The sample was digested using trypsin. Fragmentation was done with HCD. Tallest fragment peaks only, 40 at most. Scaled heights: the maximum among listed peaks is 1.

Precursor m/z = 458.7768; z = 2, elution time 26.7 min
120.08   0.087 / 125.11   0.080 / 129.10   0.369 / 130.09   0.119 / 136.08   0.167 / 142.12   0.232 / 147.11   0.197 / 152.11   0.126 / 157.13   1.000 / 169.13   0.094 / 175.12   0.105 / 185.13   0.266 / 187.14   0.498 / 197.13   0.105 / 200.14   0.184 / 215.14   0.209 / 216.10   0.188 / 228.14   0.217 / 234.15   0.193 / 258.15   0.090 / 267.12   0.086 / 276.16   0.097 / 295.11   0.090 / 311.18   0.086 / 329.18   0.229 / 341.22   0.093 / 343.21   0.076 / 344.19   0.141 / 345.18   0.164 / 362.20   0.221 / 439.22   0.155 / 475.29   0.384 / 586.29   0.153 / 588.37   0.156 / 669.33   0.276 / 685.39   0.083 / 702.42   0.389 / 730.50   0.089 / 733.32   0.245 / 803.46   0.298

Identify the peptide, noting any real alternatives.
* LTNILQSK	near certain

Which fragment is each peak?
  187.14 a2
  702.42 y6
  475.29 y4
  129.10 y1-H2O
  803.46 y7
  329.18 b3
  362.20 y3
  228.14 internal NI
  215.14 b2
  147.11 y1
  234.15 y2
  216.10 internal TN
  200.14 internal NI-CO
  345.18 y3-NH3
  588.37 y5
  344.19 y3-H2O
  130.09 y1-NH3
  197.13 b2-H2O
  341.22 internal NIL
  685.39 y6-NH3

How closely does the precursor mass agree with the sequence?
The error is +0.1 ppm, given a calculated m/z of 458.7767.

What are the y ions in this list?
y1, y2, y3, y4, y5, y6 and y7.

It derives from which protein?
Uncharacterized protein (LOC123189199, A0A3B5XV07), residues 689 to 696 (not unique: other genes encoding it, 11).

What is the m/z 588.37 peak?
m/z 588.37: y5, the last 5 residues (ILQSK), charge 1+.